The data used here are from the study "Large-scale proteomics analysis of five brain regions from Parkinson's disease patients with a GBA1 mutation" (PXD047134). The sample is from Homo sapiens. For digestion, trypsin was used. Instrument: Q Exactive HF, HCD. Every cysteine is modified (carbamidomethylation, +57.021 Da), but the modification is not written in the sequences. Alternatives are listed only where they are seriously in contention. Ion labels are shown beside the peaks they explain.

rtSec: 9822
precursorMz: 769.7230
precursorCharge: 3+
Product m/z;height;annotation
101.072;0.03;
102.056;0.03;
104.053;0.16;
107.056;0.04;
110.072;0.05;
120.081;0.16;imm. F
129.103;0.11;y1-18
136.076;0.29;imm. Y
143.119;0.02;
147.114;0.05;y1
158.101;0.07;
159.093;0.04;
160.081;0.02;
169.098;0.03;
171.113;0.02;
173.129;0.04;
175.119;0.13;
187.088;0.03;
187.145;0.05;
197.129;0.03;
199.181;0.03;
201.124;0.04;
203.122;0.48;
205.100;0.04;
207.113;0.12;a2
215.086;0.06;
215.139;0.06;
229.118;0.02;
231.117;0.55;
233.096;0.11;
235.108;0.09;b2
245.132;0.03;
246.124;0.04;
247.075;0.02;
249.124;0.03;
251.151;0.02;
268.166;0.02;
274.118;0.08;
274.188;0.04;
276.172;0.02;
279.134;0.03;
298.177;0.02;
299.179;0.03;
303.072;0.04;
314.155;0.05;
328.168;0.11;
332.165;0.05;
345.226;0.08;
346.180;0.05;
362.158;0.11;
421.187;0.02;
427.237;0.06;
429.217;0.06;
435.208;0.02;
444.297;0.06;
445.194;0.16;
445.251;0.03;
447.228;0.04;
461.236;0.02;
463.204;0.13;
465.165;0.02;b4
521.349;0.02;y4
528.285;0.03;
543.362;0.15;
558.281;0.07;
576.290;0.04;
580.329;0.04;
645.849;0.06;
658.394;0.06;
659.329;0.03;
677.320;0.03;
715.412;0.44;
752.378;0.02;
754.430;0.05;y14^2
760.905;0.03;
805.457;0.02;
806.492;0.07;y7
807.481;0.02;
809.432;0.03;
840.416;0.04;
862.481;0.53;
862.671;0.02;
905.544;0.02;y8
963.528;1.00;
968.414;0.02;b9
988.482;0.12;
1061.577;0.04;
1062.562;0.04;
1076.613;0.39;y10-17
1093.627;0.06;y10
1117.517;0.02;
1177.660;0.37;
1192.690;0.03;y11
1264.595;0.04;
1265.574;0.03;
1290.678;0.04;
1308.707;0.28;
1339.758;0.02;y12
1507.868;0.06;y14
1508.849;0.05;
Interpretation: YADDSFTPAFVSTVGIDFKVK 0.99
Modified residues: none
Mass error: +0.0 ppm
Explained intensity: 18%
Bonds covered: 10 of 20
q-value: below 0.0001
Neutral mass: 2306.147 Da
Stretches of unproven order: Y1-A2, S5-T7, P8-A9, S12-T13, G15-D17, F18-V20
Likely interfering peptide: MVMTLTFGDVVAVR/2 at m/z 769.91, with 175.119 y1, 231.117 b2, 274.188 y2, 345.226 y3, 362.158 b3, 444.297 y4, 463.204 b4, 543.362 y5, 576.290 b5, 658.394 y6, 715.412 y7, 862.481 y8, 963.528 y9, 1177.660 y11, 1308.707 y12